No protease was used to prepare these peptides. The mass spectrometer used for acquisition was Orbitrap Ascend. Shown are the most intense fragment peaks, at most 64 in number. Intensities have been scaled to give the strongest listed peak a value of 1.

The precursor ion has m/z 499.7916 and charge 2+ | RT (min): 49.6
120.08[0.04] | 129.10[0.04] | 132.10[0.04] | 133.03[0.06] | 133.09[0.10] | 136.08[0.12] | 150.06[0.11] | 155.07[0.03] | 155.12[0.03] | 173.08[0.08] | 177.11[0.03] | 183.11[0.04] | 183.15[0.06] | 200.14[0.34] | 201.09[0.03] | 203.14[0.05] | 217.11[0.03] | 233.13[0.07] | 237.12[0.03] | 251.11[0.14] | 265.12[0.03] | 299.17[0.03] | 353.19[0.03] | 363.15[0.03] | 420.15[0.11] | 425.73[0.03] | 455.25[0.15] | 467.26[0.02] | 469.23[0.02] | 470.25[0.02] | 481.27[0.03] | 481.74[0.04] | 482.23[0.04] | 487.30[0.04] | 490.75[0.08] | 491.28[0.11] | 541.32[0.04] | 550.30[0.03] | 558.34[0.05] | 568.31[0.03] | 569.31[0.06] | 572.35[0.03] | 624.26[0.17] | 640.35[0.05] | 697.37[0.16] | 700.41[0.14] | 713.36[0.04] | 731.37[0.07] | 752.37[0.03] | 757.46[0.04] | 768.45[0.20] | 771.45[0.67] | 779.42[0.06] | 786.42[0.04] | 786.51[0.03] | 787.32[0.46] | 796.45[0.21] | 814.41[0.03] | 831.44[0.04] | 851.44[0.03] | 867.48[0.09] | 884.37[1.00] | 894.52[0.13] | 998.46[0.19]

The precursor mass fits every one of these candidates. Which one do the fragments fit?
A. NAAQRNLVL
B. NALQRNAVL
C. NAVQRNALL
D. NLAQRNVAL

Option D.

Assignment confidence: near certain, 99%
Assignments: 132.10 y1+, 203.14 y2+, 572.35 y5+, 700.41 y6+, 771.45 y7+, 299.17 b3+, 697.37 b6+, 796.45 b7+, 867.48 b8+, 779.42 b7-NH3+, 425.73 b8-NH3++, 200.14 a2+, 768.45 a7+, 491.28 precursor-NH3++, 470.25 int(AQRN)